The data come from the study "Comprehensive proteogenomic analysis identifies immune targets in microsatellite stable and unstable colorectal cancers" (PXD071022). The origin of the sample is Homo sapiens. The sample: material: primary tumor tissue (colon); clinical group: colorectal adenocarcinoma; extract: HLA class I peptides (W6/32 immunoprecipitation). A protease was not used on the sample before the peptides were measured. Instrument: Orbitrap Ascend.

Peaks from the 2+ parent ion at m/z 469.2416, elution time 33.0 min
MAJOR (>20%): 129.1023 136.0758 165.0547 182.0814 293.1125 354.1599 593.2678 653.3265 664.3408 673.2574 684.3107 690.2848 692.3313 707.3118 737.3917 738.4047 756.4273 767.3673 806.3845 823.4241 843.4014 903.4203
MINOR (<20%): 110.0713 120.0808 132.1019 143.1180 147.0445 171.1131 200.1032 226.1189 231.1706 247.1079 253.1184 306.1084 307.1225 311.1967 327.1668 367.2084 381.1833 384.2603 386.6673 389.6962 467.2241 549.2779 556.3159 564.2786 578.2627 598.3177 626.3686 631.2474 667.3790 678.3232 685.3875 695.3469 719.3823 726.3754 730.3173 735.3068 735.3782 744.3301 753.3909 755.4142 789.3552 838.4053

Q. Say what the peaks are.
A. y1 +L at 132.1019; y2 +V at 231.1706; y5 +THE at 598.3177; y6 +Q at 726.3754; y7 +P at 823.4241; b5 at 578.2627; b6 +E at 707.3118; b6++ at 354.1599; b7 +V at 806.3845; b6-NH3 at 690.2848; b7-NH3 at 789.3552; int(PQT) at 327.1668; int(THEV) at 467.2241; int(PQTHE) at 593.2678; int(PQTHEV) at 692.3313; immonium H at 110.0713

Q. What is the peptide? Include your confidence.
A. NPQTHEVL - very high, 99%

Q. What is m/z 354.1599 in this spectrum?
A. At m/z 354.1599: b6++, corresponding to the first 6 residues (NPQTHE), charge 2+.

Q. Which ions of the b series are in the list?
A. b5, b6 and b7.